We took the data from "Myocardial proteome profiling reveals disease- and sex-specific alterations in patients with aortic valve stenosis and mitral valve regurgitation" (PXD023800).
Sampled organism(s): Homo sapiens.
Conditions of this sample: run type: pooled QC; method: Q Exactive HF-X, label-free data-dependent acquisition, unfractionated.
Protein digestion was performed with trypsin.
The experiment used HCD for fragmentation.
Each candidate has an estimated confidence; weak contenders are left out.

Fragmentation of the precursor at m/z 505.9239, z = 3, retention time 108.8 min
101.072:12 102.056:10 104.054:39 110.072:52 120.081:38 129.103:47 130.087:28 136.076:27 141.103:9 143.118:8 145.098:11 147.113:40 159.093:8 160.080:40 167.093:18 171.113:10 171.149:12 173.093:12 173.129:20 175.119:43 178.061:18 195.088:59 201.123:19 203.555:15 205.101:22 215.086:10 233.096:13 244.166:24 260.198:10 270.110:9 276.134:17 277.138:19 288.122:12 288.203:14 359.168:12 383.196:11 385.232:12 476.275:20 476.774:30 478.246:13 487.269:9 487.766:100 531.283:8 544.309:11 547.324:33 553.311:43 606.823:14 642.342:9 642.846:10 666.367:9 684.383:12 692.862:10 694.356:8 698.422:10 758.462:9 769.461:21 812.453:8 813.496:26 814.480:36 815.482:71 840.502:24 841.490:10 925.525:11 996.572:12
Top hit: MTASEALQHPW(kyn)LK, 90%
Mods: oxidation to kynurenine on W11
Chemical formula: C67H106N18O20S
Calculated monoisotopic mass: 1514.7551 Da
Precursor error: -3.5 ppm
Explained intensity: 32%
From protein: Titin (TTN, Q8WZ42)
Protein positions: 32421-32433
Precursor neutral mass: 1514.750 Da
Assignments:
- imm(Q), 101.072
- imm(E), 102.056
- imm(M), 104.054
- imm(H), 110.072
- y1-H2O, 129.103
- y1-NH3, 130.087
- y1, 147.113
- imm(W), 159.093
- a2, 205.101
- b2-H2O, 215.086
- b2, 233.096
- y2, 260.198
- a3, 276.134
- y4, 547.324
- y10²⁺, 606.823
- y11²⁺, 642.342
- y11²⁺ 13C, 642.846
- y5, 684.383
- y12²⁺, 692.862
- y6, 812.453
- y7, 925.525
- y8, 996.572